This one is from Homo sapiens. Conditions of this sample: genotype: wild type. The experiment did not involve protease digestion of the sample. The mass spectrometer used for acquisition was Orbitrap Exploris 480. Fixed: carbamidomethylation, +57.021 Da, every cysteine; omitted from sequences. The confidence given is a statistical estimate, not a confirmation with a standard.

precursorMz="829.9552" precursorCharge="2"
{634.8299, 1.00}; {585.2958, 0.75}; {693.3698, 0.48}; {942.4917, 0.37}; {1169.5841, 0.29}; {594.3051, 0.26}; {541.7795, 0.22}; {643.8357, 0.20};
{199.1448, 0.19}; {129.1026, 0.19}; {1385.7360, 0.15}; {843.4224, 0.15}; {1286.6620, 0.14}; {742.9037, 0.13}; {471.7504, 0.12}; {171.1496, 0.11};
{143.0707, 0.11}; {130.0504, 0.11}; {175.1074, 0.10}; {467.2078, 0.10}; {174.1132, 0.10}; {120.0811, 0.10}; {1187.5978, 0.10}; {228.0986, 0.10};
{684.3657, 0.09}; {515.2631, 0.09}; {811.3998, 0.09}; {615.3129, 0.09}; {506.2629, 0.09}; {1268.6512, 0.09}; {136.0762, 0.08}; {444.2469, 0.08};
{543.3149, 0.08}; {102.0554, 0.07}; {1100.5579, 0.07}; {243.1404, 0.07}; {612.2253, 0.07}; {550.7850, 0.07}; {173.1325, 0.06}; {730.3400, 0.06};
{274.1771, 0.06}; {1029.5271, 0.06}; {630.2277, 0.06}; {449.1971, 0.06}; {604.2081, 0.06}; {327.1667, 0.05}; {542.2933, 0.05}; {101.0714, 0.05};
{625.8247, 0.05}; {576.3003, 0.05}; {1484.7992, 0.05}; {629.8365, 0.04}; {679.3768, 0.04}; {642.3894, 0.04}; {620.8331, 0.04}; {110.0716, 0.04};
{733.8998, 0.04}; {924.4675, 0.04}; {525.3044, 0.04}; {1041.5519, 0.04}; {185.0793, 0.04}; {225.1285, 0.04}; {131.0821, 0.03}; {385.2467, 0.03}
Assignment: DSGKQVDLVSASVVVVG
ID confidence: 99%
Modified residues: none
Elemental formula: C71H123N19O26
Monoisotopic mass: 1657.8887 Da
Precursor mass error: +4.3 ppm
Intensity explained: 72%
Bonds covered: 10 of 16
Order not shown by the fragments: D1-V6, V16-G17
Peak labels:
175.1074,y_2+
274.1771,y_3+
615.3129,b_6+
730.3400,b_7+
843.4224,b_8+
942.4917,b_9+
471.7504,b_9++
1029.5271,b_10+
515.2631,b_10++
1100.5579,b_11+
550.7850,b_11++
1187.5978,b_12+
594.3051,b_12++
1286.6620,b_13+
643.8357,b_13++
1385.7360,b_14+
693.3698,b_14++
1484.7992,b_15+
742.9037,b_15++
506.2629,b_10-H2O++
541.7795,b_11-H2O++
1169.5841,b_12-H2O+
585.2958,b_12-H2O++
1268.6512,b_13-H2O+
634.8299,b_13-H2O++
684.3657,b_14-H2O++
733.8998,b_15-H2O++
171.1496,int(VV-CO)
199.1448,int(VV)
385.2467,int(SVVV)
101.0714,immonium Q